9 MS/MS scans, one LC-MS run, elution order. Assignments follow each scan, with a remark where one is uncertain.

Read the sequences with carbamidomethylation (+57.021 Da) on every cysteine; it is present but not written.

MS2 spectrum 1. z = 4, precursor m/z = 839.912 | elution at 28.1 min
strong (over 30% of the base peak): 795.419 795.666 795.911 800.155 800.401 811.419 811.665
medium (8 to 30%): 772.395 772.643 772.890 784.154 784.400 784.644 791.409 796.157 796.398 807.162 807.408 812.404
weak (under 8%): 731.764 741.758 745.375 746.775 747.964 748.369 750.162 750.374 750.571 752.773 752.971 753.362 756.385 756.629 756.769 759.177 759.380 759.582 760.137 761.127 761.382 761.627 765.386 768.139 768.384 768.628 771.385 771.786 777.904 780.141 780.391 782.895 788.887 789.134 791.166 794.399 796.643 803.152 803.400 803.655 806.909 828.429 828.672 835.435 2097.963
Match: no confident match
Neutral mass: 3355.619 Da

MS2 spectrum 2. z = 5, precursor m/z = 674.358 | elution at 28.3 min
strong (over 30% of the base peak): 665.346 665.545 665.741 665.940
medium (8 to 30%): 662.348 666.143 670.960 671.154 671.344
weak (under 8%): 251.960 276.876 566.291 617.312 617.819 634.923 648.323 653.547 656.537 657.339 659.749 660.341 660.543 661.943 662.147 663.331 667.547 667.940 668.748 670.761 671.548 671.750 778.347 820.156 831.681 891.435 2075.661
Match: no reliable match
Neutral mass: 3366.754 Da

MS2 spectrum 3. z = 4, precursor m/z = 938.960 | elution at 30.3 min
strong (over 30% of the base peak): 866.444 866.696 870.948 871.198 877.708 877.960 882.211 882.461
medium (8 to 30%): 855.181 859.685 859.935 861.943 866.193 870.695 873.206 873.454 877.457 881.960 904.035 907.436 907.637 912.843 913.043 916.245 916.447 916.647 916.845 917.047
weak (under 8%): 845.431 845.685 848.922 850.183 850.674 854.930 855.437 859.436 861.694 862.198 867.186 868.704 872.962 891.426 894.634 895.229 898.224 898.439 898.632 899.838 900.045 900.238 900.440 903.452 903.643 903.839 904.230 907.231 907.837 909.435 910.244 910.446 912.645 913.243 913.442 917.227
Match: unassigned
Neutral mass: 3751.811 Da

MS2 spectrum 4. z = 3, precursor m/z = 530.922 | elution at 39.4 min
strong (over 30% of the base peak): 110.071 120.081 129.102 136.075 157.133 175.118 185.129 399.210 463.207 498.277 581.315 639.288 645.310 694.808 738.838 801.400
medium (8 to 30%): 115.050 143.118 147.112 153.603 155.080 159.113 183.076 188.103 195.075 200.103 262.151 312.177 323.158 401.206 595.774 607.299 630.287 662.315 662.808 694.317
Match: none found
Neutral mass: 1589.744 Da

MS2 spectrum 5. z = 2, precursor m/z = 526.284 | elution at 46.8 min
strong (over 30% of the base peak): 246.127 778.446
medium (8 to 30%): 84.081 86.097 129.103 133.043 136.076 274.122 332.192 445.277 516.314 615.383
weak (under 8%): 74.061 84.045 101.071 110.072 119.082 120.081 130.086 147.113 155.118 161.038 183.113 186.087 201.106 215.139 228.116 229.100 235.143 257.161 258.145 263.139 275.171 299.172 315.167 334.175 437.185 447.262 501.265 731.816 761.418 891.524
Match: ICYAINLGK, possible
Neutral mass: 1050.553 Da
Identified fragments: imm(K-NH3) = 84.081, imm(L/I) = 86.097, y1-H2O = 129.103, y1-NH3 = 130.086, imm(C(cam)) = 133.043, imm(Y) = 136.076, y1 = 147.113, a2 = 246.127, b2 = 274.122, internal AIN = 299.172, b3 = 437.185, y6 = 615.383, y7-NH3 = 761.418, y7 = 778.446

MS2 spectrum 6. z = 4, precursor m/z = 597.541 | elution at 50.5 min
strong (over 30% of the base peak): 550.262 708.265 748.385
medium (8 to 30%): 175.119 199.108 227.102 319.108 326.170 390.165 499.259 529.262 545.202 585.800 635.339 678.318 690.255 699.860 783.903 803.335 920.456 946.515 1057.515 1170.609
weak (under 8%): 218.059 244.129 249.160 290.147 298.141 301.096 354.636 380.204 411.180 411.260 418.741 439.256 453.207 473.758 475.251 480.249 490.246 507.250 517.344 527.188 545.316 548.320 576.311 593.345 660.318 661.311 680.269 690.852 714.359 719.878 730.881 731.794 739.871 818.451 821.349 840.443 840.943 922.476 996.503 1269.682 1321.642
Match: no reliable match
Neutral mass: 2386.135 Da

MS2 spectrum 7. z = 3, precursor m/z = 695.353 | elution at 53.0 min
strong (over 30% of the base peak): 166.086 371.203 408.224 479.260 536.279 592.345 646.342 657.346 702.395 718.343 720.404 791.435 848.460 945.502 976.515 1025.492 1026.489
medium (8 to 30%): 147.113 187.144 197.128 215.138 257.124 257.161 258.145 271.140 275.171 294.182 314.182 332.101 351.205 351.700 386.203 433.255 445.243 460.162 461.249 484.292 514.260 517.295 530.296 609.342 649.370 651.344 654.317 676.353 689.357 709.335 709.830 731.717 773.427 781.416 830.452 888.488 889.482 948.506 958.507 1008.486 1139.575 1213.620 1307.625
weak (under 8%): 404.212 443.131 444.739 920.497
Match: not identified
Neutral mass: 2083.037 Da

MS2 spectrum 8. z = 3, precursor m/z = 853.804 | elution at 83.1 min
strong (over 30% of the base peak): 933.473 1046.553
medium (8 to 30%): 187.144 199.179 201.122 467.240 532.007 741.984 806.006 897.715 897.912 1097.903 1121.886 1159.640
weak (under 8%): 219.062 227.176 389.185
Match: ILQGGAK[+114.0429]GPGLFFILPCTDSLIK, possible
Neutral mass: 2558.390 Da
Identified fragments: y3++ = 187.144, a2 = 199.179, internal SL = 201.122, b2 = 227.176, y8++ = 467.240, y8 = 933.473, y9 = 1046.553, y10 = 1159.640

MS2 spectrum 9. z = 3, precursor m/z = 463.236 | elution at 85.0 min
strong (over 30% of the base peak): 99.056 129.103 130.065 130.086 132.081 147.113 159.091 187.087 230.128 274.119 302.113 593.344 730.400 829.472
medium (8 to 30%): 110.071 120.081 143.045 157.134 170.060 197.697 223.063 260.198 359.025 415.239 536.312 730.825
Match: AWDWVHWFLK, probable
Elemental formula: C72H90N16O13 | Matched intensity: 59% | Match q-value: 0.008 | Protein: Membrane-bound acylglycerophosphatidylinositol O-acyltransferase MBOAT7 (Mboat7, Q8CHK3) | Neutral mass: 1386.686 Da
Identified fragments: imm(H) = 110.071, imm(F) = 120.081, y1-H2O = 129.103, y1-NH3 = 130.086, y1 = 147.113, imm(W) = 159.091, a2 = 230.128, y2 = 260.198, internal WD-CO = 274.119, internal WD = 302.113, y6++ = 415.239, y4 = 593.344, y5 = 730.400, y6 = 829.472

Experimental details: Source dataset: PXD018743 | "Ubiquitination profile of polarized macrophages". The material is from Mus musculus. The digestion used trypsin. Spectra from Q Exactive, fragmentation method HCD.